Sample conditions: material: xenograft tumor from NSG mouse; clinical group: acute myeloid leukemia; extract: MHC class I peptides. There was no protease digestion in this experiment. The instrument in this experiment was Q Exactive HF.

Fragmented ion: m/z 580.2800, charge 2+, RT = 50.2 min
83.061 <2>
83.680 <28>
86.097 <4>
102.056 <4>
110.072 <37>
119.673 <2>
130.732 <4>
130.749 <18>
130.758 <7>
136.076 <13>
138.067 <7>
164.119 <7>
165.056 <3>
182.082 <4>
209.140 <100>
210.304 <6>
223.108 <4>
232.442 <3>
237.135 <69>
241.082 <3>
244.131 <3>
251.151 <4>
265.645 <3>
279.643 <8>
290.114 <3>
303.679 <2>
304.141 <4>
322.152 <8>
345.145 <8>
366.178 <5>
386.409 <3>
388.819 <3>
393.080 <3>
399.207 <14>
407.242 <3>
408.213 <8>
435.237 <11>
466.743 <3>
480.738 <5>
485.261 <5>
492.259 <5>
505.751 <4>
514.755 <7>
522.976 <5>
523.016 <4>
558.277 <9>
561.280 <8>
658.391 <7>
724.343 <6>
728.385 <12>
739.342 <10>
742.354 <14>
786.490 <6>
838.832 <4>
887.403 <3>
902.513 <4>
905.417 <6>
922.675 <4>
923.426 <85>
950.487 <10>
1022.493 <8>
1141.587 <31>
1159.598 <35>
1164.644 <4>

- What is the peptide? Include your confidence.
  HVPSHLGSYY, almost certain

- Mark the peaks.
  immonium L/I at 86.097, immonium H at 110.072, immonium Y at 136.076, y(1) at 182.082, a(2) at 209.140, b(2) at 237.135, internal-HL at 251.151, b(5)++ at 279.643, internal-PSH-H2O at 304.141, internal-PSH at 322.152, y(2) at 345.145, b(8)-H2O++ at 399.207, b(8)++ at 408.213, internal-PSHL at 435.237, b(9)-H2O++ at 480.738, internal-PSHLG at 492.259, b(5) at 558.277, b(7) at 728.385, y(6) at 739.342, y(8)-H2O at 905.417, y(8) at 923.426, y(9) at 1022.493